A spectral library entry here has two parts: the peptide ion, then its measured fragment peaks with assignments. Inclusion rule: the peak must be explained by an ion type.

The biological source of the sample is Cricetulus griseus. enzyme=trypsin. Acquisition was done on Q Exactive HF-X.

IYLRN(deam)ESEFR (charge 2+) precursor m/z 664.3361
112.087	6 (immonium R-NH3)
120.081	15 (immonium F)
136.076	15 (immonium Y)
158.093	11 (y1-NH3)
175.119	38 (y1)
249.160	34 (a2)
277.155	23 (b2)
305.161	11 (y2-NH3)
322.187	100 (y2)
469.718	3 (y7^2)
526.259	5 (y8^2)
538.263	18 (y4)
546.341	7 (b4)
599.285	6 (y9-NH3^2)
607.796	4 (y9^2)
655.331	9 (precursor-H2O^2)
655.825	21 (precursor-NH3^2)
661.367	17 (b5)
667.305	18 (y5)
762.409	5 (a6)
782.332	18 (y6)
790.409	12 (b6)
877.439	8 (b7)
921.402	14 (y7-NH3)
978.490	27 (a8)
988.474	4 (b8-H2O)
1006.484	80 (b8)
1034.489	27 (y8-NH3)
1125.558	8 (a9)
1153.558	14 (b9)
1197.553	13 (y9-NH3)
Estimated confidence: confident